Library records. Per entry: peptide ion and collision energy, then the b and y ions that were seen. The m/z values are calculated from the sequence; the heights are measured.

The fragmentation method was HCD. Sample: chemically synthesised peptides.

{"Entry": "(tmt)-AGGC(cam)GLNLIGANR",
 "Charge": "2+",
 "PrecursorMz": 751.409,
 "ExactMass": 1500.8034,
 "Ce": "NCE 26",
 "masses": [175.119, 289.162, 301.207, 358.229, 360.199, 415.250, 417.220, 530.305, 575.281, 632.302, 643.389, 745.386, 757.432, 859.429, 870.516, 927.537, 972.513, 1085.598, 1087.568, 1142.619, 1144.589, 1201.611, 1213.656, 1327.699],
 "heights": [81, 14, 100, 29, 8, 19, 64, 31, 28, 17, 17, 35, 19, 64, 8, 28, 74, 99, 12, 20, 18, 79, 27, 43],
 "annotation": ["y1", "y2", "b1", "b2", "y3", "b3", "y4", "y5", "b4", "b5", "y6", "b6", "y7", "b7", "y8", "y9", "b8", "b9", "y10", "b10", "y11", "y12", "b11", "b12"]}

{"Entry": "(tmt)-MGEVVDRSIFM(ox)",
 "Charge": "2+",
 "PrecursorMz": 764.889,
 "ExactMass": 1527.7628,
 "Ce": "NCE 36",
 "masses": [166.053, 313.122, 361.211, 418.232, 508.773, 547.275, 552.289, 608.831, 646.343, 669.339, 682.366, 745.412, 860.439, 1168.567],
 "heights": [54, 69, 85, 23, 92, 100, 62, 77, 85, 31, 100, 69, 85, 8],
 "annotation": ["y1", "y2", "b1", "b2", "b7++", "b3", "b8++", "b9++", "b4", "y5", "b10++", "b5", "b6", "y10"]}

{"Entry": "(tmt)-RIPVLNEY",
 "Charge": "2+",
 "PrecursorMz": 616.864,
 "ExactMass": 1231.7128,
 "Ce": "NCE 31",
 "masses": [182.081, 311.124, 348.242, 386.271, 404.784, 425.167, 461.805, 499.355, 526.327, 538.251, 695.477, 734.372, 808.561, 922.604, 1051.646],
 "heights": [13, 5, 15, 15, 19, 5, 49, 9, 100, 4, 20, 11, 26, 25, 10],
 "annotation": ["y1", "y2", "b4++", "b1", "b5++", "y3", "b6++", "b2", "b7++", "y4", "b4", "y6", "b5", "b6", "b7"]}

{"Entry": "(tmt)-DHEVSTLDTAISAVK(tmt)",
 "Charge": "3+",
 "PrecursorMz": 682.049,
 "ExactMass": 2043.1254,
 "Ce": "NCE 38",
 "masses": [241.632, 306.153, 345.197, 355.687, 376.276, 399.203, 449.727, 475.344, 482.256, 506.269, 546.381, 563.783, 611.299, 614.306, 633.413, 649.825, 710.367, 746.497, 797.399, 817.534, 898.447, 918.582, 1011.531, 1033.609, 1126.558, 1227.605, 1298.643],
 "heights": [2, 36, 8, 47, 73, 24, 23, 60, 20, 5, 44, 47, 45, 15, 100, 3, 41, 32, 14, 9, 11, 3, 4, 3, 8, 2, 2],
 "annotation": ["b2++", "b3++", "b1", "b4++", "y1", "b5++", "b6++", "y2", "b2", "b7++", "y3", "b8++", "b3", "b9++", "y4", "b10++", "b4", "y5", "b5", "y6", "b6", "y7", "b7", "y8", "b8", "b9", "b10"]}

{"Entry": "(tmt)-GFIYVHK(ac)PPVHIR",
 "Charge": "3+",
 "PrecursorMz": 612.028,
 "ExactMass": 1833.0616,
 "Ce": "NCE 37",
 "masses": [175.119, 287.192, 288.203, 311.195, 359.722, 425.262, 434.260, 444.774, 473.771, 513.304, 524.330, 547.344, 558.824, 607.350, 621.383, 710.407, 718.436, 809.476, 888.541, 946.535, 1025.600],
 "heights": [7, 2, 2, 6, 13, 4, 9, 1, 5, 2, 3, 25, 5, 1, 18, 51, 100, 45, 14, 10, 5],
 "annotation": ["y1", "b1", "y2", "y5++", "y6++", "y3", "b2", "y7++", "b6++", "y8++", "y4", "b3", "b7++", "b8++", "y5", "b4", "y6", "b5", "y7", "b6", "y8"]}